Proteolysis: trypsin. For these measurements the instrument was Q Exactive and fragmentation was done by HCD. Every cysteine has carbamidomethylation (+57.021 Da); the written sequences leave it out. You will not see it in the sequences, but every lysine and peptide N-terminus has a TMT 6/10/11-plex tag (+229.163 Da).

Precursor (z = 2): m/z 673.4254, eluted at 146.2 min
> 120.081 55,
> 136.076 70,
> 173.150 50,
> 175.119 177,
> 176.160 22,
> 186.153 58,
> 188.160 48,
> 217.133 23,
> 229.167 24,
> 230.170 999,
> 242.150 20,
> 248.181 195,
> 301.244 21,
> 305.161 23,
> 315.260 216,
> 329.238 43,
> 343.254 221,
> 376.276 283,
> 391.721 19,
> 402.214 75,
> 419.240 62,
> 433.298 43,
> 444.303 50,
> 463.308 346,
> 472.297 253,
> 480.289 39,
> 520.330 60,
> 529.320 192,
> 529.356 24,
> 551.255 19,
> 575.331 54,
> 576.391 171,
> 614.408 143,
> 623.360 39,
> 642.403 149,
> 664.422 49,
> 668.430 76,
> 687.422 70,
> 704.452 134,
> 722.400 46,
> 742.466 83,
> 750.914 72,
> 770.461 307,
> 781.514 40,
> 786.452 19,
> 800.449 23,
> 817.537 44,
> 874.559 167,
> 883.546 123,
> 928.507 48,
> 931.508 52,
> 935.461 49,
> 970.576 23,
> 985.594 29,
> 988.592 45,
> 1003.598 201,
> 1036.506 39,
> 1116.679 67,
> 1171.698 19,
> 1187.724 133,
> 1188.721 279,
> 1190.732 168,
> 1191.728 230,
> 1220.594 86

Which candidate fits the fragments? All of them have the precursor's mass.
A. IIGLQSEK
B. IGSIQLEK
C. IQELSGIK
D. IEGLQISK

D fits best.

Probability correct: 99%
Assigned peaks: {"376.276": "y1", "463.308": "y2", "576.391": "y3", "704.452": "y4", "817.537": "y5", "874.559": "y6", "1003.598": "y7", "343.254": "b1", "472.297": "b2", "529.320": "b3", "642.403": "b4", "770.461": "b5", "883.546": "b6", "970.576": "b7", "687.422": "y4-17", "985.594": "y7-18", "315.260": "a1", "444.303": "a2", "614.408": "a4", "742.466": "a5", "664.422": "precursor-18^2+", "242.150": "LQ internal", "230.170": "cleaved tag"}